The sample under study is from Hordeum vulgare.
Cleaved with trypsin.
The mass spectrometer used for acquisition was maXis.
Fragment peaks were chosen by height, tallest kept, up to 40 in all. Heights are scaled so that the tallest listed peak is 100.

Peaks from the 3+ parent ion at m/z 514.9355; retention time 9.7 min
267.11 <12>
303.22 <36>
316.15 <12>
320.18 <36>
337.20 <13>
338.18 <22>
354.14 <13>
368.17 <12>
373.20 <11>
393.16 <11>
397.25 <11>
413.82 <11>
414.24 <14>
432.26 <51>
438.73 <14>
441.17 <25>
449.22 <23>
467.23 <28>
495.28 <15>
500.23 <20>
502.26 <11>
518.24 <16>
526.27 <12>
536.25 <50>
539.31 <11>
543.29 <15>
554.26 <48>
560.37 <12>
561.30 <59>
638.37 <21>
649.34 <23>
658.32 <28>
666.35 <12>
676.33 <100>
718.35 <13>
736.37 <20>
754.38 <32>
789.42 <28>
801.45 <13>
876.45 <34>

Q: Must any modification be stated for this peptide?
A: Nope.

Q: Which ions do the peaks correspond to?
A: 303.22 [y2 +KR] | 432.26 [y3 +E] | 561.30 [y4 +E] | 676.33 [y5 +D] | 789.42 [y6 +L] | 876.45 [y7 +S] | 438.73 [y7++] | 495.28 [y8++ +I] | 338.18 [b3 +ISH] | 467.23 [b4 +E] | 554.26 [b5 +S] | 754.38 [b7 +IS] | 543.29 [y4-H2O] | 658.32 [y5-H2O] | 320.18 [b3-H2O] | 449.22 [b4-H2O] | 536.25 [b5-H2O] | 649.34 [b6-H2O] | 736.37 [b7-H2O] | 267.11 [internal-HE] | 316.15 [internal-SLD] | 354.14 [internal-SHE] | 441.17 [internal-SHES]

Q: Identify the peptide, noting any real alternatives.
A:
#1 ISHESISLDEEKR - very strong, 99%